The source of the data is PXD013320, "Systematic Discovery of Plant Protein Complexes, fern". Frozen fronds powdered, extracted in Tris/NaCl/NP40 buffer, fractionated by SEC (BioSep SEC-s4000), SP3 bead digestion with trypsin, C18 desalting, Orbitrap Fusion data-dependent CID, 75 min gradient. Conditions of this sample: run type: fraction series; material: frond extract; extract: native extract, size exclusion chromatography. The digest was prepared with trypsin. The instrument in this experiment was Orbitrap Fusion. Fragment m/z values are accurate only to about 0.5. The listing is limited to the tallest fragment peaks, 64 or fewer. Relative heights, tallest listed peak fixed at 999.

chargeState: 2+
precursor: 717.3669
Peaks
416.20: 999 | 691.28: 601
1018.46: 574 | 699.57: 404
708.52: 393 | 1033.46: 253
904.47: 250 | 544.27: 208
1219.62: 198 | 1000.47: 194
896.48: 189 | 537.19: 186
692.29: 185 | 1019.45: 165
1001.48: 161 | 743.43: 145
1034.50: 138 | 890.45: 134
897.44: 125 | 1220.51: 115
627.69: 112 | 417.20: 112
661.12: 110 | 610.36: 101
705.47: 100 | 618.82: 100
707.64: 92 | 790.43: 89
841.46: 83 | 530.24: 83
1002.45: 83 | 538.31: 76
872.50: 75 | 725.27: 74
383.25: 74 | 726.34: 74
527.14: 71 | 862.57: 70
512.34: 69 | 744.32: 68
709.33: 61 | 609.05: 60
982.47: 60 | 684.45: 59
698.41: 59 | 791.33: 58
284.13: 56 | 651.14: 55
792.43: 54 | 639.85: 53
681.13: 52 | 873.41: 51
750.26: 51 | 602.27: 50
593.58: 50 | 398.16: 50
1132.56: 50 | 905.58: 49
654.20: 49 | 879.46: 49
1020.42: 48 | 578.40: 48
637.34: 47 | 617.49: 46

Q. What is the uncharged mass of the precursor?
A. Computed: 1432.719 Da. Method: (m/z − 1.00728) × 2.

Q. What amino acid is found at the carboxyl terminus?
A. Residue: lysine (K).

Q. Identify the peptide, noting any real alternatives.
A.
* ITSVENVFQPGDK (0.99)

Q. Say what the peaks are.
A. y_4 at 416.20 | y_5 at 544.27 | y_6 at 691.28 | y_7 at 790.43 | y_8 at 904.47 | y_9 at 1033.46 | y_10 at 1132.56 | y_11 at 1219.62 | y_11++ at 610.36 | y_12++ at 661.12 | b_5 at 530.24 | b_7 at 743.43 | b_8 at 890.45 | b_9 at 1018.46 | y_4-H2O at 398.16 | b_3-H2O at 284.13 | b_4-H2O at 383.25 | b_5-H2O at 512.34 | b_8-H2O at 872.50 | b_9-H2O at 1000.47 | parent-H2O++ at 708.52 | y_4 iso1 at 417.20 | y_6 iso1 at 692.29 | b_7 iso1 at 744.32 | y_7 iso1 at 791.33 | y_8 iso1 at 905.58 | b_9 iso1 at 1019.45 | y_9 iso1 at 1034.50 | y_11 iso1 at 1220.51

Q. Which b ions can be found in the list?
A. b5, b7, b8 and b9.

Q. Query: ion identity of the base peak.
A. m/z 416.20, ion y_4, the last 4 residues (PGDK), charge 1+.

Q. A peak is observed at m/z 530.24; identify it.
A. At m/z 530.24 the ion is b_5, which denotes the first 5 residues (ITSVE), charge 1+.

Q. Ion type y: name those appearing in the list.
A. y4, y5, y6, y7, y8, y9, y10, y11 and y12.